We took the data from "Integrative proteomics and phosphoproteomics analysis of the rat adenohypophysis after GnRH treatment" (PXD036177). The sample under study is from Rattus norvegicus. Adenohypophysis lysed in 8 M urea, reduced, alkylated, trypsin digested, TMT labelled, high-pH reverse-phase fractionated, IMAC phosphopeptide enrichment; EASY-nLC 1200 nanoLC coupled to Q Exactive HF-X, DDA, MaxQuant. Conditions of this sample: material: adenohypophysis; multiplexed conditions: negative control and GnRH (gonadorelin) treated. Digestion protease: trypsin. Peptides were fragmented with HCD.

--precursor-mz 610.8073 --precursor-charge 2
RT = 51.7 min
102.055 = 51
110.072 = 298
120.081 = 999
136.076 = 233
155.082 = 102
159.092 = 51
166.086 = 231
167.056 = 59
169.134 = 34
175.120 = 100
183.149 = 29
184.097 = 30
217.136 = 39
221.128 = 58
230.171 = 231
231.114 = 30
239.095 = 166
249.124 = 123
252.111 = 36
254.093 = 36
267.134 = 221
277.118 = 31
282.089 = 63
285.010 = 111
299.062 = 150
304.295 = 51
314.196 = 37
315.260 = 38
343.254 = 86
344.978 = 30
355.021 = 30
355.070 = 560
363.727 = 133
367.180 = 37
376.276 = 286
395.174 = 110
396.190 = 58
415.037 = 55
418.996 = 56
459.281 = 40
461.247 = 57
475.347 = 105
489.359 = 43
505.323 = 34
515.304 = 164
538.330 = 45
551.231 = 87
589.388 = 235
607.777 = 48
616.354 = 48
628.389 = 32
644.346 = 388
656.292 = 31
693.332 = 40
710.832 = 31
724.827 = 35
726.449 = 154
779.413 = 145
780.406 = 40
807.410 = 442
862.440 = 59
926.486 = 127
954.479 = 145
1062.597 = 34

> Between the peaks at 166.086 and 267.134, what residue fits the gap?
They sit 101.048 apart, and that matches threonine (T) (residue mass 101.048).

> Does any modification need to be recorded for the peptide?
Yes, modified as follows: a TMT 6/10/11-plex tag on the N-terminus.

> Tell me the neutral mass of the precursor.
1219.600 Da, which is the difference m/z − 1.00728 multiplied by 2.

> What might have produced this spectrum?
(tmt)-IGDEYFTF (confidence 0.99)

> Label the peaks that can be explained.
E immonium: 102.055
F immonium: 120.081
Y immonium: 136.076
y1: 166.086
whole tag: 230.171
y2-H2O: 249.124
y2: 267.134
a1: 315.260
b1: 343.254
y3-H2O: 396.190
b3: 515.304
a4: 616.354
b4: 644.346
a5: 779.413
b5: 807.410
a6: 926.486
b6: 954.479

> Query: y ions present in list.
y1 and y2.